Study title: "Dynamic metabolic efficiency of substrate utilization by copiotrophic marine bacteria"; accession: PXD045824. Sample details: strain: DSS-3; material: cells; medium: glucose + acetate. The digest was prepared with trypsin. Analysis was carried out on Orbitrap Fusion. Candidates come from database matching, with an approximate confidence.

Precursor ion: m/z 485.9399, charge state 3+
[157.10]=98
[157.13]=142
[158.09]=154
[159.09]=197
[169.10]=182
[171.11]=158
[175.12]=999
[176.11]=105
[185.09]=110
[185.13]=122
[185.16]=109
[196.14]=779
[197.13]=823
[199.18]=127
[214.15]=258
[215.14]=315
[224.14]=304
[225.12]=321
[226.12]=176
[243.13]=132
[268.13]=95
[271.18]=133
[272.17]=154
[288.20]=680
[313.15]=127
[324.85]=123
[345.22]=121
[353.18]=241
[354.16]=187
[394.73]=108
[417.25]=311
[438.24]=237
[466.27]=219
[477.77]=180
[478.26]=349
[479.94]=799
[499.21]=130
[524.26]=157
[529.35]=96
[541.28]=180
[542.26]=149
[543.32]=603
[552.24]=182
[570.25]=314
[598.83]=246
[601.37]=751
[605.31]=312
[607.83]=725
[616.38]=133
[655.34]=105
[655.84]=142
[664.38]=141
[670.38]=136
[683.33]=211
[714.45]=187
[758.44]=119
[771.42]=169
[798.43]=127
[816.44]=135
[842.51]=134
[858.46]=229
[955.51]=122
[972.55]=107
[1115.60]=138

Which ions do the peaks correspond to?
int(PS-CO)	157.10
y1-NH3	158.09
imm W	159.09
y1	175.12
int(PS)	185.09
a2	214.15
int(LE-CO)	215.14
b2-H2O	224.14
b2-NH3	225.12
int(LE)	243.13
b3-H2O	353.18
b3-NH3	354.16
y6^2+	394.73
y7^2+	438.24
b4-H2O	466.27
y8-H2O^2+	477.77
y8-NH3^2+	478.26
precursor-H2O^3+	479.94
y9^2+	543.32
y10-H2O^2+	598.83
y10^2+	607.83
y11^2+	664.38
y5-NH3	670.38
y6-NH3	771.42
y7-NH3	858.46
y8-NH3	955.51

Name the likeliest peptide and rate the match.
* QLELPSTGWLRR (99%)
Probably co-isolated: AVPAGSEGALIAELR/3 at m/z 485.27, with b2 171.11, y2 288.20, y3 417.25, y5 601.37, y6 714.45, y8 842.51, y11 1115.60